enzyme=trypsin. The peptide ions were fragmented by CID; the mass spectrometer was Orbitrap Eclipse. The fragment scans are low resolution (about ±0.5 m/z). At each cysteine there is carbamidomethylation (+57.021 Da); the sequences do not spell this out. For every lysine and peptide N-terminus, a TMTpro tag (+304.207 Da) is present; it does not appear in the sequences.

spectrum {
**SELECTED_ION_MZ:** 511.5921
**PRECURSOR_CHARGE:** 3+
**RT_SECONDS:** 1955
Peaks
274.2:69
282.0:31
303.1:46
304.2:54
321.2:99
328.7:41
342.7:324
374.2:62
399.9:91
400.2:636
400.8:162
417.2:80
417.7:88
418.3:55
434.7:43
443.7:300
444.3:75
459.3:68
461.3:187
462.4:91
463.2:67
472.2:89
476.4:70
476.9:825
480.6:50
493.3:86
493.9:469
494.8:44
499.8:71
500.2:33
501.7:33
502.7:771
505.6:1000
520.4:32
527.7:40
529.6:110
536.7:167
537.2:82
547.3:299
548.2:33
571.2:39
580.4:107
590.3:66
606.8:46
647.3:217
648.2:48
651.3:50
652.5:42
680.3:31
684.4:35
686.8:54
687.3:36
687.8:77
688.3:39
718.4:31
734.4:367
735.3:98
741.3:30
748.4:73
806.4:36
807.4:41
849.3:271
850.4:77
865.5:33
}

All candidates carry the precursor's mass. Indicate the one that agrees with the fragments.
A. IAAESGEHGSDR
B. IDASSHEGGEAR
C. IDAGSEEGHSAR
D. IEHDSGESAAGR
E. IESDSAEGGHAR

Option D. Matches among the b and y ions: 3 for A, 2 for B, 5 for C, 19 for D and 4 for E.

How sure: 99%
Interpreted peaks: y(3) = 303.1; b(3)++ = 342.7; y(4) = 374.2; b(4)++ = 400.2; b(5)++ = 443.7; y(5) = 461.3; b(6)++ = 472.2; y(10)++ = 493.9; p-H2O+++ = 505.6; b(7)++ = 536.7; b(2) = 547.3; b(2) isotope = 548.2; b(8)++ = 580.4; y(6) = 590.3; y(7) = 647.3; y(7) isotope = 648.2; b(3) = 684.4; y(8) = 734.4; y(8) isotope = 735.3; y(9) = 849.3; y(9) isotope = 850.4